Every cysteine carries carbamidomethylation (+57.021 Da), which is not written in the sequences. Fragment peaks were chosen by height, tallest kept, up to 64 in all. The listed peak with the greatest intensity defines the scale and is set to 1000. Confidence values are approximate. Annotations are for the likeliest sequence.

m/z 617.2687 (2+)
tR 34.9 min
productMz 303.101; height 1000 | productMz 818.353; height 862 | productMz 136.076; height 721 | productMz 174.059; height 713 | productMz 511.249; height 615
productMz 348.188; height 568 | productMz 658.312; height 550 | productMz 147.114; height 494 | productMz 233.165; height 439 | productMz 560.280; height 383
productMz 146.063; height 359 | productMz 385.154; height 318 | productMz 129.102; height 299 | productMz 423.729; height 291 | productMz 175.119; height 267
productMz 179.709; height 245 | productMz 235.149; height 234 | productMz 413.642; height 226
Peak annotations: 129.102 = y1-H2O | 136.076 = imm. Y | 146.063 = a1 | 147.114 = y1 | 174.059 = b1 | 303.101 = b2 | 348.188 = y3 | 511.249 = y4 | 658.312 = y5 | 818.353 = y6
Candidate: [Acetyl]-MELCFYNSK
Estimated confidence: 0.99
PTMs: acetylation on the N-terminus
Elemental formula: C54H80N12O17S2
Monoisotopic mass: 1232.5206 Da
Mass error: +1.8 ppm
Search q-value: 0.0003
Observed mass: 1232.523 Da
Order not shown by the fragments: N7-S8

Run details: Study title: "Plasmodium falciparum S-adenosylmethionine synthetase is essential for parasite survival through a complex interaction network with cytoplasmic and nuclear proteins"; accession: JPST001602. The sample: organism: Plasmodium falciparum; strain: NF54; extract: streptavidin pull-down of biotinylated proteins; method: nanoLC-MS/MS Orbitrap Exploris 480 DDA positive mode. Proteins were subjected to digestion with trypsin. Fragmentation mode: HCD.